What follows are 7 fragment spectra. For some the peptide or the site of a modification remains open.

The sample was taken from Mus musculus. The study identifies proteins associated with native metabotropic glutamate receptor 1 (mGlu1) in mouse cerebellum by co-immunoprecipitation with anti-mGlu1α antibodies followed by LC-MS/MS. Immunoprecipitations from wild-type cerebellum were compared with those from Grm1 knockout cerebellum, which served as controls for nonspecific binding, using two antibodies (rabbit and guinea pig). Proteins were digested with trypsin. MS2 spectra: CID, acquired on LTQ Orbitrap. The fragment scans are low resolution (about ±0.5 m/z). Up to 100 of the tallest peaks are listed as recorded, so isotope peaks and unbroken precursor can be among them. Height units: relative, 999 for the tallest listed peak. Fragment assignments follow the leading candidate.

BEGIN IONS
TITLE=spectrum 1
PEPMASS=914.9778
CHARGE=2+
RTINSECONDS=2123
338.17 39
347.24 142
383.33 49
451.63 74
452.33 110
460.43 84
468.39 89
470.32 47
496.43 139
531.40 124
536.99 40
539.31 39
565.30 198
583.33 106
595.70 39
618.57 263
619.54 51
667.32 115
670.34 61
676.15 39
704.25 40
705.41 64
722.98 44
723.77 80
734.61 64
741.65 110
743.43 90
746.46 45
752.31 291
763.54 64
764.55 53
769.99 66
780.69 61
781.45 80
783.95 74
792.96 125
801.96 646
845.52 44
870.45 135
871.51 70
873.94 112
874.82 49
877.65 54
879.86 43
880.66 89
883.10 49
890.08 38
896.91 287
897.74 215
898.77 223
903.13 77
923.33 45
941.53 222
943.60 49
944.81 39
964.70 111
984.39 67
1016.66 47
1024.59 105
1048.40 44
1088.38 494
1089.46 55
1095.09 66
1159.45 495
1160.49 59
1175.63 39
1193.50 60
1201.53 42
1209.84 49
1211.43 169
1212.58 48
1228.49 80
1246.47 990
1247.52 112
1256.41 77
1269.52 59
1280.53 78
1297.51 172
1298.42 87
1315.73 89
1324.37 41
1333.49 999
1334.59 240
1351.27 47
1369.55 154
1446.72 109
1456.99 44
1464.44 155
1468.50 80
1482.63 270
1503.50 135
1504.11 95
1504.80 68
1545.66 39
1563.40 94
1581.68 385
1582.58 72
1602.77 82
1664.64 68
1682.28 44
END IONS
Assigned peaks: 347.24 y3+, 531.40 y5+, 781.45 y7+, 941.53 y8+, 1088.38 y9+, 1159.45 y10+, 1246.47 y11+, 1333.49 y12+, 667.32 y12++, 1446.72 y13+, 723.77 y13++, 1503.50 y14+, 752.31 y14++, 1602.77 y15+, 801.96 y15++, 496.43 b5+, 583.33 b6+, 670.34 b7+, 1048.40 b10+, 1211.43 b11+, 1369.55 b13+, 1482.63 b14+, 1581.68 b15+, 923.33 y8-H2O+, 1228.49 y11-H2O+, 743.43 y14-H2O++, 792.96 y15-H2O++, 565.30 b6-H2O+, 870.45 b9-H2O+, 1193.50 b11-H2O+, 1280.53 b12-H2O+, 871.51 b9-H2O+ isotope, 1089.46 y9+ isotope, 1160.49 y10+ isotope, 1212.58 b11+ isotope, 1247.52 y11+ isotope, 1334.59 y12+ isotope, 1582.58 b15+ isotope
Rank 1: LLVGLSSAM[Oxidation]C[Carbamidomethyl]YSALVTK
Reliability: 0.99

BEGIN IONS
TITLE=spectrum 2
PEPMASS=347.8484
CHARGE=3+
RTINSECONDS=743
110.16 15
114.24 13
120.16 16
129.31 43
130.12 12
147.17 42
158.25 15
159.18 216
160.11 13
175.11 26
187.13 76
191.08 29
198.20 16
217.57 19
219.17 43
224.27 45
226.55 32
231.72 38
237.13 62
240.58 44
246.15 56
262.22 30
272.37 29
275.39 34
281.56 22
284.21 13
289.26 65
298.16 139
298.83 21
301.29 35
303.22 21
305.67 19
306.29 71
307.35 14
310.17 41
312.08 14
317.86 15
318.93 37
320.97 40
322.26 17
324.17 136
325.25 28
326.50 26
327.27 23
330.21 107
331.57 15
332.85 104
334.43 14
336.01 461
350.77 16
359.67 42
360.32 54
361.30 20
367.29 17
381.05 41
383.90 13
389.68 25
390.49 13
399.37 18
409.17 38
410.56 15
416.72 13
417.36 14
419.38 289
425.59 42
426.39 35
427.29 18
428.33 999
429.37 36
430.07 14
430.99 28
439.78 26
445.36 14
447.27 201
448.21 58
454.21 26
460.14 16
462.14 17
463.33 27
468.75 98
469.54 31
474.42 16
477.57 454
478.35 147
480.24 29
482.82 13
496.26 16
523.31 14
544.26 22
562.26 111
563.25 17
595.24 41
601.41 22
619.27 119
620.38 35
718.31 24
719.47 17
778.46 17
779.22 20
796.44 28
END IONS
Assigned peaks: 147.17 y1+, 246.15 y2+, 360.32 y3+, 447.27 y4+, 562.26 y5+, 619.27 y6+, 310.17 y6++, 718.31 y7+, 359.67 y7++, 428.33 y8++, 477.57 y9++, 187.13 b2+, 324.17 b3+, 480.24 b5+, 595.24 b6+, 298.16 b6++, 796.44 b8+, 419.38 y8-H2O++, 468.75 y9-H2O++, 332.85 b7-H2O++, 159.18 a2+, 563.25 y5+ isotope, 620.38 y6+ isotope
Rank 1: SVHVGDSNVK
Reliability: 0.99

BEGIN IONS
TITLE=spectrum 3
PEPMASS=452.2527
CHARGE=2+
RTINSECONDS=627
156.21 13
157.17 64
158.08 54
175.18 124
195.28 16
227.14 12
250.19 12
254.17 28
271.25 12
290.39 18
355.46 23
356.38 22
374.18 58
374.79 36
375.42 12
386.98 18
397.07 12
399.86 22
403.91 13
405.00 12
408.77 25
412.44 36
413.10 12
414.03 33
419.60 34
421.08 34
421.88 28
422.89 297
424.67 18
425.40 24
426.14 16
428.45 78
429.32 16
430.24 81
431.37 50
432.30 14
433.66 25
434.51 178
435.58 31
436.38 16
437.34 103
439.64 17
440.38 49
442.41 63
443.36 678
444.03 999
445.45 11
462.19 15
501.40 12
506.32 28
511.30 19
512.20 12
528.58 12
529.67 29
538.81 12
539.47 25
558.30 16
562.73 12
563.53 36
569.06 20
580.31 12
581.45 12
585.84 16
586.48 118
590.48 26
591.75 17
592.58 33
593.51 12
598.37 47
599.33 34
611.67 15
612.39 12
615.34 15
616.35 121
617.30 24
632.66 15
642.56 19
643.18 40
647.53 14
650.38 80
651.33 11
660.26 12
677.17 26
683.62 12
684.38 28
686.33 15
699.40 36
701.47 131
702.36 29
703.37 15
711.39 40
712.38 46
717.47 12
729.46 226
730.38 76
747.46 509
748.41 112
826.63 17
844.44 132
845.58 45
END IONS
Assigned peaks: 175.18 y1+, 650.38 y6+, 747.46 y7+, 254.17 b2+, 442.41 b4+, 616.35 b6+, 729.46 b7+, 157.17 y1-H2O+, 598.37 b6-H2O+, 711.39 b7-H2O+, 712.38 b7-NH3+, 701.47 a7+, 443.36 precursor-H2O++, 617.30 b6+ isotope, 651.33 y6+ isotope, 748.41 y7+ isotope
Rank 1: RPSTSSLR
Reliability: 0.99

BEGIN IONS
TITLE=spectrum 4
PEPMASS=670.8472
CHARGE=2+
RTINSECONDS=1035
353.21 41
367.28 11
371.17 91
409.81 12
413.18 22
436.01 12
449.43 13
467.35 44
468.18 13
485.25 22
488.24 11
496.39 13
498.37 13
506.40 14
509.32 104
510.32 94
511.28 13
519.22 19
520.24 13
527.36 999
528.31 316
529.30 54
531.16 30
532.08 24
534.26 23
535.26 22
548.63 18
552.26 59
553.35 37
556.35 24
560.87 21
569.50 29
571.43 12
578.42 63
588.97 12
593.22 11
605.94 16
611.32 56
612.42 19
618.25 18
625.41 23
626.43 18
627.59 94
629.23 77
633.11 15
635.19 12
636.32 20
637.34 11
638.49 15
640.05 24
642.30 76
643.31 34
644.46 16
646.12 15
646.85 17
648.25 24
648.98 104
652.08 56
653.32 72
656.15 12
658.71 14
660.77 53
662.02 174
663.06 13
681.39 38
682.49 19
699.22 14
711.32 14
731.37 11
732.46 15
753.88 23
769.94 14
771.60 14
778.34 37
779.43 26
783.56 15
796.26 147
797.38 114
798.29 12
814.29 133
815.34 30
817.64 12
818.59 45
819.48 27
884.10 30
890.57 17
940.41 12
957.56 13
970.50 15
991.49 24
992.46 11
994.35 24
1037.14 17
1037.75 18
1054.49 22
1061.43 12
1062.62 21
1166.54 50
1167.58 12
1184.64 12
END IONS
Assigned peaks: 527.36 y4+, 642.30 y5+, 1054.49 y9+, 578.42 y10++, 814.29 b8+, 1166.54 b11+, 413.18 y3-NH3+, 509.32 y4-H2O+, 552.26 b6-H2O+, 681.39 b7-H2O+, 796.26 b8-H2O+, 662.02 precursor-H2O++, 528.31 y4+ isotope, 643.31 y5+ isotope, 682.49 b7-H2O+ isotope, 815.34 b8+ isotope, 1167.58 b11+ isotope
Rank 1: ANTPSVEDPVRR
Reliability: 0.99

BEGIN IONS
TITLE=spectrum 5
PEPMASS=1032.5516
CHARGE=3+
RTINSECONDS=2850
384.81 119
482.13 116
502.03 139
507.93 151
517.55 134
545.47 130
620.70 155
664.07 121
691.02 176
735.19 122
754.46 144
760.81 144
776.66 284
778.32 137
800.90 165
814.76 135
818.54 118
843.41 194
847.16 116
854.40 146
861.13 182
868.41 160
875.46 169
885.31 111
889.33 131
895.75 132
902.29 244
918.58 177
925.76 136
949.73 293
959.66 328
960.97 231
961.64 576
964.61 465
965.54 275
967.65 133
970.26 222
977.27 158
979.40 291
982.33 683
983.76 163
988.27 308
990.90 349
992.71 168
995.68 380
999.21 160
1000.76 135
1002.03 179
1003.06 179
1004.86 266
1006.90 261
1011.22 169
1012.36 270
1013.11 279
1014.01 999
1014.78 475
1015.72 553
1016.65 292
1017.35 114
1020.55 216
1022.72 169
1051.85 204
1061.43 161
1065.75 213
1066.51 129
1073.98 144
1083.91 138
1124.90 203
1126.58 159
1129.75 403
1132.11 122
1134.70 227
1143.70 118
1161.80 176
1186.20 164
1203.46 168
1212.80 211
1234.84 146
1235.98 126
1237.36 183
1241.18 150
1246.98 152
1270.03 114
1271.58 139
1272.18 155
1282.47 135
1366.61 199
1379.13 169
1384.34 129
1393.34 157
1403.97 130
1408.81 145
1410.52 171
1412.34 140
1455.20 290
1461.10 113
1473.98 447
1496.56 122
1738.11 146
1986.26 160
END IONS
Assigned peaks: none made
Rank 1: not identified

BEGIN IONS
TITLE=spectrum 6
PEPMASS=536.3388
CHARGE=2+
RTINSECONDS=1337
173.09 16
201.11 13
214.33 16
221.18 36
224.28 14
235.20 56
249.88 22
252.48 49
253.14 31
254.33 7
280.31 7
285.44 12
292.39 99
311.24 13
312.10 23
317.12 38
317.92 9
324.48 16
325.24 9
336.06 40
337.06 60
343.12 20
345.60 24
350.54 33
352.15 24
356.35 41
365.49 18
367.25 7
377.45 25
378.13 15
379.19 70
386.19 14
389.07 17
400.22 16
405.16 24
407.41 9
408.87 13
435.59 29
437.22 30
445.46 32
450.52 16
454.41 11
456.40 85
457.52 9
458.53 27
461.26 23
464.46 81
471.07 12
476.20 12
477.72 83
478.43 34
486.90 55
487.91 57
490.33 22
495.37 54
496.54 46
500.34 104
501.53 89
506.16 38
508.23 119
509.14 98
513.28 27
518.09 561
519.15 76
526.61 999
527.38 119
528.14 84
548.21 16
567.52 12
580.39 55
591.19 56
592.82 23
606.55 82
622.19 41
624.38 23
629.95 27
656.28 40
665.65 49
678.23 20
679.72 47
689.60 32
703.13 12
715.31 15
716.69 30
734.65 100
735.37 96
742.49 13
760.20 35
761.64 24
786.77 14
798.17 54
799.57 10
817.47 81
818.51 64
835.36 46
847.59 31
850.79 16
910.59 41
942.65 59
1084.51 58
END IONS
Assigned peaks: none made
Rank 1: unassigned

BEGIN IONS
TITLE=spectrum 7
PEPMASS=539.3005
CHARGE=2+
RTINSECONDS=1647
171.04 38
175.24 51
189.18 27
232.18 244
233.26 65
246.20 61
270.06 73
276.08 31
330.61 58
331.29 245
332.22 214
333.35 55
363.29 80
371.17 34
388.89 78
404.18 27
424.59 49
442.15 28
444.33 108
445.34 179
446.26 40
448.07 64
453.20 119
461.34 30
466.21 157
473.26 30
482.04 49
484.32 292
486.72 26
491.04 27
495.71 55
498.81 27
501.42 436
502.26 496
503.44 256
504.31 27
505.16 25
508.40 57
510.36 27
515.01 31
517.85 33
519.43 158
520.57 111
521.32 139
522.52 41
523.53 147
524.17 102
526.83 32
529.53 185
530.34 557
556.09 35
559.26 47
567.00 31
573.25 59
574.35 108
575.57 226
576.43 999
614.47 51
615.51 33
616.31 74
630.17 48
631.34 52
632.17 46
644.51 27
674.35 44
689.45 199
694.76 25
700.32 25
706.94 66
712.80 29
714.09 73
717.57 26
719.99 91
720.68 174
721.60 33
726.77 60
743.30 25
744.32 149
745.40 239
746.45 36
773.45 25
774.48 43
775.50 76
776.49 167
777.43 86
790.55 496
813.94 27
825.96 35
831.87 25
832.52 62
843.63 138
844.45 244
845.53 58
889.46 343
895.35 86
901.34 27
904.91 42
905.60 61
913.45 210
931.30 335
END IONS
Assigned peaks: 246.20 y2+, 576.43 y5+, 689.45 y6+, 889.46 y8+, 445.34 y8++, 189.18 b2+, 276.08 b3+, 502.26 b5+, 573.25 b6+, 832.52 b8+, 931.30 b9+, 171.04 b2-H2O+, 371.17 b4-H2O+, 484.32 b5-H2O+, 913.45 b9-H2O+, 530.34 precursor-H2O++
Rank 1: TSSLLAC[Carbamidomethyl]VVK
Reliability: 0.85
Next best: other (0.15)